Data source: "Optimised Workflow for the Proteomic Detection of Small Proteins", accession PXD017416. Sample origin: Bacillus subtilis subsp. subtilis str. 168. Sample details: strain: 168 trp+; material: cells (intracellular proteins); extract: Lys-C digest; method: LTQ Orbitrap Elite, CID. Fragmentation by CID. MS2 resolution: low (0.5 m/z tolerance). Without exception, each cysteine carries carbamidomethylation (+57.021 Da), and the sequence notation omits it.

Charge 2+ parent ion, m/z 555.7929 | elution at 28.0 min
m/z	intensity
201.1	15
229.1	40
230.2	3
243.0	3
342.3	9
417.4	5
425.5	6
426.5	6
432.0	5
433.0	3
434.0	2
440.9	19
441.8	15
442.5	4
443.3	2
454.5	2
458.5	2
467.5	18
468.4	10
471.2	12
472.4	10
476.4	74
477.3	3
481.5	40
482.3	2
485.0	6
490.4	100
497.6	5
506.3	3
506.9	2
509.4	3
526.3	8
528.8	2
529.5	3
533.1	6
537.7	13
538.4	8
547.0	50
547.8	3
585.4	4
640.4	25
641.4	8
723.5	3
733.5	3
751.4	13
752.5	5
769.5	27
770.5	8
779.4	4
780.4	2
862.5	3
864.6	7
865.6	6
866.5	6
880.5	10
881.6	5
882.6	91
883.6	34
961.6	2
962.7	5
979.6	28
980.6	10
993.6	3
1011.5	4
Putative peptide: VELENGHTVL, probability 0.99
Modified residues: none
Chemical formula: C48H79N13O17
Calculated mass: 1109.5717 Da
Mass error: -0.4 ppm
Intensity explained: 65%
Cleavage: one end was not made by the enzyme
Order not shown by the fragments: G6-H7
Peaks accounted for: 526.3 [y5]; 640.4 [y6]; 769.5 [y7]; 882.6 [y8]; 1011.5 [y9]; 506.3 [y9++]; 229.1 [b2]; 342.3 [b3]; 471.2 [b4]; 585.4 [b5]; 779.4 [b7]; 880.5 [b8]; 440.9 [b8++]; 979.6 [b9]; 490.4 [b9++]; 864.6 [y8-H2O]; 993.6 [y9-H2O]; 862.5 [b8-H2O]; 961.6 [b9-H2O]; 201.1 [a2]; 751.4 [y7-H2O or a7]; 547.0 [parent-H2O++]; 641.4 [y6 isotope]; 770.5 [y7 isotope]; 881.6 [b8 isotope]; 883.6 [y8 isotope]; 980.6 [b9 isotope]